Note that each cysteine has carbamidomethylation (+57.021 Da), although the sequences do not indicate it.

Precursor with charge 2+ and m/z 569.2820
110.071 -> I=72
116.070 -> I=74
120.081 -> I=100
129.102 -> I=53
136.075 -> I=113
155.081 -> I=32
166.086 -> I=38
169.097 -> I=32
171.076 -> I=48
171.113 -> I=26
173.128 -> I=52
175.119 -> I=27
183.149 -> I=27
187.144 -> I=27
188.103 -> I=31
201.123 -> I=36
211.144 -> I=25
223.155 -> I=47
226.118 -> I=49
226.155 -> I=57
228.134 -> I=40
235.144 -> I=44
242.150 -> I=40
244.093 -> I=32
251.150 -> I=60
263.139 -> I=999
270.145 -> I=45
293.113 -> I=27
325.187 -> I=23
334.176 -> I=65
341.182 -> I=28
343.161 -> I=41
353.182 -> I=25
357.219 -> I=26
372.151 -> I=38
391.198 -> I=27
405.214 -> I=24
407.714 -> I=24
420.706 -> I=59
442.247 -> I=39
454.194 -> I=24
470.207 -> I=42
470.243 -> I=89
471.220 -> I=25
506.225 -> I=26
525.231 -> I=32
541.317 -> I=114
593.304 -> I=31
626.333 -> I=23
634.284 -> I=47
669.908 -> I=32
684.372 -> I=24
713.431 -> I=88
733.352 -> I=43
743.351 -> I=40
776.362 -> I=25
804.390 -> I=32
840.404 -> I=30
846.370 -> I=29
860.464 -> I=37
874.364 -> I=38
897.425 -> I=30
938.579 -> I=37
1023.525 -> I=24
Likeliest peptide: YVQDQVAAPF
Probability: 0.99
Close rivals: -
Mods: none
Elemental formula: C53H76N12O16
Monoisotopic mass: 1136.5502 Da
Explained intensity: 50%
Backbone bonds with an ion: 7 of 9
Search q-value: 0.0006
Protein match: Latent-transforming growth factor beta-binding protein 1 (LTBP1, Q14766)
Residues: 334-343
Annotated peaks:
y1	166.086
y3	334.176
y4	405.214
b2	263.139
b3	391.198
b4	506.225
b5	634.284
b6	733.352
b7	804.390
a2	235.144
int. AP	169.097
int. VA	171.113
int. VQ	228.134
int. VAA	242.150
int. QD	244.093
int. VQD	343.161
int. QDQ	372.151
int. VQDQ	471.220
imm F	120.081
imm Y	136.075

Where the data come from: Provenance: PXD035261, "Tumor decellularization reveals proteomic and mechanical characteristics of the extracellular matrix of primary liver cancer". organism=Homo sapiens. The study characterizes the extracellular matrix of primary liver cancers (hepatocellular carcinoma and cholangiocarcinoma) by decellularizing tumor and adjacent liver tissue and profiling the matrix proteome, alongside mechanical testing. Tumor and adjacent non-tumor matrix scaffolds from patients were analyzed by label-free proteomics, some with repeat injections. Proteins were subjected to digestion with trypsin. The instrument in this experiment was Orbitrap Fusion Lumos; ions were fragmented by HCD.